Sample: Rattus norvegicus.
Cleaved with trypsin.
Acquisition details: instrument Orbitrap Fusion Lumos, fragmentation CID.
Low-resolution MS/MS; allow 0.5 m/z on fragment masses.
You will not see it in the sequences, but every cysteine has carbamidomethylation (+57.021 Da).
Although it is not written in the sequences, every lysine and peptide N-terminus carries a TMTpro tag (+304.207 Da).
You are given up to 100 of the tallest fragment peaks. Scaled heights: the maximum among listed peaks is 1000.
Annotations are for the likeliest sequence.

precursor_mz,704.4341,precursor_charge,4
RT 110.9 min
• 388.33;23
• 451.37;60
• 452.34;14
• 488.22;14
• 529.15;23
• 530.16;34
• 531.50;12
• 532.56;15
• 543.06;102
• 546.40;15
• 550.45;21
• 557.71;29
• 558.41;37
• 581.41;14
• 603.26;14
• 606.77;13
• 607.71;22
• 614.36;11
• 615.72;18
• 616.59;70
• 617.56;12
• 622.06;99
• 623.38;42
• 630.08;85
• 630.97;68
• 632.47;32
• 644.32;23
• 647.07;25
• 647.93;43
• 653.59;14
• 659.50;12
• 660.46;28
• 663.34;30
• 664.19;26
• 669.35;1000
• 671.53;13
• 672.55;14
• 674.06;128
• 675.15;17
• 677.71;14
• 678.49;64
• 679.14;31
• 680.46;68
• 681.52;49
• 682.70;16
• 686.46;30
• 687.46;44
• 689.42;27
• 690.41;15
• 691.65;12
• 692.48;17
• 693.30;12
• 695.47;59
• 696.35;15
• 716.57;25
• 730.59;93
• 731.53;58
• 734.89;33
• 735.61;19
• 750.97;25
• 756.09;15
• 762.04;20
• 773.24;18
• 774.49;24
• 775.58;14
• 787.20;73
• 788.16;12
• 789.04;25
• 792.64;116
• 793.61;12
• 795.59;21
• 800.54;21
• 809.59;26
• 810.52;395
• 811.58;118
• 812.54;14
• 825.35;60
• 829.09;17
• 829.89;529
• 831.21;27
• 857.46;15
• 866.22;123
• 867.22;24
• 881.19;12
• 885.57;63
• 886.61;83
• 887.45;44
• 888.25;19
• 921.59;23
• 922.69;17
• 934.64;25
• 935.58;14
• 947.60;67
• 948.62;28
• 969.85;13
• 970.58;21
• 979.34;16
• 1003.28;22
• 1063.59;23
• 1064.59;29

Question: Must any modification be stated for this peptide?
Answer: Nope.

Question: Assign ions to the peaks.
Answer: b12+++ = 669.35, y4 = 810.52, b9++ = 674.06, y9++ = 866.22, y4 M+1 = 811.58, y8++ = 792.64, b7++ = 543.06, y5++ = 622.06, b10++ = 730.59, b6 = 947.60, y1 = 451.37, b3 = 632.47, b6 M+1 = 948.62, y2 = 550.45, b5 = 800.54, y1 M+1 = 452.34

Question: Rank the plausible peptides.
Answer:
  LLTPAFHFDILKPYVK: 99%